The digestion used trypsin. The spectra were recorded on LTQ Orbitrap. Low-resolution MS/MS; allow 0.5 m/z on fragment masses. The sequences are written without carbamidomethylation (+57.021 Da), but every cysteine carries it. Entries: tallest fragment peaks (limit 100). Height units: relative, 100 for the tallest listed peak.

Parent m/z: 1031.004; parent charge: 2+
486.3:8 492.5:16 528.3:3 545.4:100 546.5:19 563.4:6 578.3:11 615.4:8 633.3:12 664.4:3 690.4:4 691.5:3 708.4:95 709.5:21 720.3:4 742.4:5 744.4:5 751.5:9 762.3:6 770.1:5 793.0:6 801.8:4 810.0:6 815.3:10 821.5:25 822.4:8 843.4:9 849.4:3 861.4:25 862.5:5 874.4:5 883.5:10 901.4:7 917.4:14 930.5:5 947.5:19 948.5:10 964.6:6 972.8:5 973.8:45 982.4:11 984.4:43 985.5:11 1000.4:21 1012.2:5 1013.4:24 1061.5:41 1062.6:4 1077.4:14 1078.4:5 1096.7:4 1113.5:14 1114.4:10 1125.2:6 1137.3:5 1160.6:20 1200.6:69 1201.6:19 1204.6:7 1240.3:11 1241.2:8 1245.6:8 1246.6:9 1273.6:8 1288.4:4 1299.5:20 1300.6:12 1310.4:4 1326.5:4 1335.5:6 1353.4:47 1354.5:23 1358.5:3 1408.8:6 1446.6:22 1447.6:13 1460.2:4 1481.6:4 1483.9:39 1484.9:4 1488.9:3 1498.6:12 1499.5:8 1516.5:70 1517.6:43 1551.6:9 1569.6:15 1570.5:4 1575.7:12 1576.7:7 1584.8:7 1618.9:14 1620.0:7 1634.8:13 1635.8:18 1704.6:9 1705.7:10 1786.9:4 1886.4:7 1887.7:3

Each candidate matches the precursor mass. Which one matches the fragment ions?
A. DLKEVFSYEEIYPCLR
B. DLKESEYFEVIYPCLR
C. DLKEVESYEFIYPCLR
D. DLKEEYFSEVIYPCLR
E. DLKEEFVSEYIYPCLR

E = DLKEEFVSEYIYPCLR. Matching the b and y ions to the spectrum gives 13 for A, 15 for B, 14 for C, 15 for D and 22 for E.

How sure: near certain
Fragment matches: b4 at 486.3; y4-NH3 at 528.3; y4 at 545.4; y4 isotope at 546.5; b5 at 615.4; y5-H2O at 690.4; y5 at 708.4; y5 isotope at 709.5; b6-H2O at 744.4; b6 at 762.3; y6 at 821.5; y6 isotope at 822.4; b7-H2O at 843.4; b7 at 861.4; b7 isotope at 862.5; b8-H2O at 930.5; y15++ at 973.8; y7 at 984.4; y7 isotope at 985.5; b9 at 1077.4; b9 isotope at 1078.4; y8 at 1113.5; y8 isotope at 1114.4; y9 at 1200.6; y9 isotope at 1201.6; b10 at 1240.3; b10 isotope at 1241.2; y10 at 1299.5; y10 isotope at 1300.6; b11-H2O at 1335.5; b11 at 1353.4; b11 isotope at 1354.5; y11 at 1446.6; y11 isotope at 1447.6; b12-H2O at 1498.6; b12-H2O isotope at 1499.5; b12 at 1516.5; b12 isotope at 1517.6; y12 at 1575.7; y12 isotope at 1576.7; y13 at 1704.6; y13 isotope at 1705.7